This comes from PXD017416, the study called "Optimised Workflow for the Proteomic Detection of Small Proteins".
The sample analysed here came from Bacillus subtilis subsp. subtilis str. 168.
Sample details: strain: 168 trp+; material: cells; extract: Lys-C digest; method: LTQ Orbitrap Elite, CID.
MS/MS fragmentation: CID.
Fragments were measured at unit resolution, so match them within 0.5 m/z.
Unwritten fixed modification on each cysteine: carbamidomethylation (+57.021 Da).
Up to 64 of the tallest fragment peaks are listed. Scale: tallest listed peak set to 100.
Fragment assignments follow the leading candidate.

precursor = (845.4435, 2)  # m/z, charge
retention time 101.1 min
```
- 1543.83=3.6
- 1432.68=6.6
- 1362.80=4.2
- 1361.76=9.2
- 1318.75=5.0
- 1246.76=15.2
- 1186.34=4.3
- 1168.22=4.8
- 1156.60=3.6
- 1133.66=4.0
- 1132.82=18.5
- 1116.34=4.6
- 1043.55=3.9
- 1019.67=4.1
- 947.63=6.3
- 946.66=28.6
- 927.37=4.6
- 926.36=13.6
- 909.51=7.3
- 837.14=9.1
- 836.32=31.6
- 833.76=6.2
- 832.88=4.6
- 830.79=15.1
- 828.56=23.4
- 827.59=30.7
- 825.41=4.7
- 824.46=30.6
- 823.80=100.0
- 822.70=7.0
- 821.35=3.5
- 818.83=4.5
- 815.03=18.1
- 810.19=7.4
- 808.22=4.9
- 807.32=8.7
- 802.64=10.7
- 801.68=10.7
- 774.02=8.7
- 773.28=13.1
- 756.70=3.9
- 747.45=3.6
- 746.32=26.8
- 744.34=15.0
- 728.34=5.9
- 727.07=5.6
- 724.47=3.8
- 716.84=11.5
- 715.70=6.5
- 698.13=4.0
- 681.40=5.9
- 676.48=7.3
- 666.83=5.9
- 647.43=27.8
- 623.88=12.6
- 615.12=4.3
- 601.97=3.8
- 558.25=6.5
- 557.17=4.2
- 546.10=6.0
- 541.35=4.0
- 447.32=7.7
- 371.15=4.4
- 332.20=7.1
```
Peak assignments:
  332.20 y3
  447.32 y4
  647.43 y6
  746.32 y7
  946.66 y9
  1132.82 y10
  1246.76 y11
  623.88 y11++
  1361.76 y12
  681.40 y12++
  716.84 y13++
  773.28 y14++
  558.25 b5
  744.34 b6
  1043.55 b9
  1543.83 b14
  541.35 b5-NH3
  926.36 b8-H2O
  836.32 precursor-H2O++
  747.45 y7 isotope
  927.37 b8-H2O isotope
  947.63 y9 isotope
  1133.66 y10 isotope
  1362.80 y12 isotope
Call: [Carbamyl]-TLADNWTVVTVDGKK (0.85)
Monoisotopic mass: 1688.8733 Da; Precursor error: -0.5 ppm; Matched intensity: 41%; Backbone bonds with an ion: 11 of 14; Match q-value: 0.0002; Protein: Methionine aminopeptidase 1 (map, P19994); Protein positions: 213-227; Organism: Bacillus subtilis; Measured neutral mass: 1688.872 Da; Order not fixed by the main ion series: T7-V8, T10-V11, G13-K14